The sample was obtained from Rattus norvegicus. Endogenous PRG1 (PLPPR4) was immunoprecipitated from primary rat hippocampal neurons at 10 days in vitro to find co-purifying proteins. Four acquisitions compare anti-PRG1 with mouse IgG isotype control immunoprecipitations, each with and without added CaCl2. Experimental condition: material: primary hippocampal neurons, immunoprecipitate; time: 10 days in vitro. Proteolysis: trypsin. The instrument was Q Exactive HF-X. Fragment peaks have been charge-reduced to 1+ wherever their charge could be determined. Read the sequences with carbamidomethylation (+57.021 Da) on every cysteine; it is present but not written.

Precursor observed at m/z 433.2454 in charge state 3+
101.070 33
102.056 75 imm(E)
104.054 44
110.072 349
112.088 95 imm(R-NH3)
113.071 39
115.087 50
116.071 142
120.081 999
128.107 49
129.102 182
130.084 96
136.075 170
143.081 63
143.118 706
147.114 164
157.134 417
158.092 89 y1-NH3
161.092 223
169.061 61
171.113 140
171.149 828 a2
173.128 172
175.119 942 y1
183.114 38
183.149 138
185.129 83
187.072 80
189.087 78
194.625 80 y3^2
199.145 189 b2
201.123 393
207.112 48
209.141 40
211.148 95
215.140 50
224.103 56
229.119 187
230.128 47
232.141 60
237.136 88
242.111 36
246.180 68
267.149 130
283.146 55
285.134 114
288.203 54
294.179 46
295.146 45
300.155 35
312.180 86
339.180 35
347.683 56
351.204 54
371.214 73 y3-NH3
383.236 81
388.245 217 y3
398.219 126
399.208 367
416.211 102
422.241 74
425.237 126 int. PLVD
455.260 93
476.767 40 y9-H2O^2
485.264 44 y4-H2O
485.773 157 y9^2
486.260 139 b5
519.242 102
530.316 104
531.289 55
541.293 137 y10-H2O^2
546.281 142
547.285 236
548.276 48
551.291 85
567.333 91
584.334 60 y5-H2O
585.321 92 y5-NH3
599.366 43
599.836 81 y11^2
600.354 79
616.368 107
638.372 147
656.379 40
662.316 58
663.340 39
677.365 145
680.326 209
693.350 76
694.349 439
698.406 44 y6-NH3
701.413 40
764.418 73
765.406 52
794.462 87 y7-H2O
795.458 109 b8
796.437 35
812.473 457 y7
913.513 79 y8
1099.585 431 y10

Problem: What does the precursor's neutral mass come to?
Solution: Multiplying (m/z − 1.00728) by 3 gives a neutral mass of 1296.714 Da.

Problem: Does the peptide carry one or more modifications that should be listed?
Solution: No modification to report.

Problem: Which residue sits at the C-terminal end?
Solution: Residue: arginine (R).

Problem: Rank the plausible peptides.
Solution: VVEGTPLVDGRR
Posterior probability: 0.99

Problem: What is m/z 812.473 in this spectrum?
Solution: For m/z 812.473, the assignment is y7: the last 7 residues (PLVDGRR), charge 1+.

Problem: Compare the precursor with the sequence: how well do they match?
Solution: The theoretical m/z is 433.2456, which gives an error of -0.5 ppm.

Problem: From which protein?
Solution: Delta(14)-sterol reductase LBR (Lbr, O08984), residues 285 to 296.

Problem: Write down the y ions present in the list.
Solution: y1, y3, y7, y8, y9, y10 and y11.